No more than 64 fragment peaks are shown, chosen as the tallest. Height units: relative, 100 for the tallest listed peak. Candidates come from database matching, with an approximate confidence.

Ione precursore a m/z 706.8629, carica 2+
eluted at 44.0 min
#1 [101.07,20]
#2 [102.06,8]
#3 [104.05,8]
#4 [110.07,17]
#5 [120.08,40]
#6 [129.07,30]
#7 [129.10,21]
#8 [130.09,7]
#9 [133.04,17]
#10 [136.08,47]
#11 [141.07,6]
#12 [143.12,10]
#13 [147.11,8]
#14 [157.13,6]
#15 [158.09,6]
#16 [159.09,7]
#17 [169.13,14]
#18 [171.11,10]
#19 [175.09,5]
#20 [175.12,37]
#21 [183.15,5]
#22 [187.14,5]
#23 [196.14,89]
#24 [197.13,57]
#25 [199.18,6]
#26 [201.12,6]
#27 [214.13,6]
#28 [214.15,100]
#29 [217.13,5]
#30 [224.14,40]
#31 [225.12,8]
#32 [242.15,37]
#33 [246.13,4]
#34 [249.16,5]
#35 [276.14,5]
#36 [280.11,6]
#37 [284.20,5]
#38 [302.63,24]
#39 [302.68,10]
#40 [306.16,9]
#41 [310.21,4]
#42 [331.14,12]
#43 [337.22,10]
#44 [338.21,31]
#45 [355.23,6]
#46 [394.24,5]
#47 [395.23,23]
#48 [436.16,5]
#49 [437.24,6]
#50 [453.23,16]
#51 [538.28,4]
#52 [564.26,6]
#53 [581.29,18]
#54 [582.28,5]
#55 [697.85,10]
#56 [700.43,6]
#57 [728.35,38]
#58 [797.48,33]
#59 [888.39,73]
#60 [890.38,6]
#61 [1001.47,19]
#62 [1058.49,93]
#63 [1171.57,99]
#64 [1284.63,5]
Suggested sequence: QILGLC[+57.0215]FQFMR
Est. probability: 0.99
Mods: carbamidomethylation on C6; Theoretical neutral mass: 1411.7104 Da; Precursor mass error: +0.6 ppm; Explained intensity: 62%; Backbone bonds with an ion: 9 of 10; From protein: Fimbrin (EmuJ_000786800, A0A068Y664); Protein positions: 480-490; Protein's organism: Echinococcus multilocularis; Measured neutral mass: 1411.711 Da; Order taken from the database: Q1-I2
Peak annotations: 101.07 is a1 | 104.05 is imm M | 120.08 is imm F | 133.04 is imm C(cam) | 143.12 is int LG-CO | 158.09 is y1-NH3 | 171.11 is int LG | 175.12 is y1 | 214.15 is a2 | 224.14 is b2-H2O | 225.12 is b2-NH3 | 242.15 is b2 | 276.14 is int FQ | 284.20 is int ILG | 306.16 is y2 | 331.14 is int GLC[+57.0215] | 337.22 is b3-H2O | 338.21 is b3-NH3 | 355.23 is b3 | 394.24 is b4-H2O | 395.23 is b4-NH3 | 453.23 is y3 | 564.26 is y4-NH3 | 581.29 is y4 | 728.35 is y5 | 888.39 is y6 | 1001.47 is y7 | 1058.49 is y8 | 1171.57 is y9

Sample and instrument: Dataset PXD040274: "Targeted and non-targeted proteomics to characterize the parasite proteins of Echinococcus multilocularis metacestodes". The sample is from Echinococcus multilocularis. Recorded for this sample: material: metacestode vesicle tissue; method: nanoLC C18, Q Exactive, data-dependent label-free. The digestion used trypsin. Peptide fragmentation: HCD.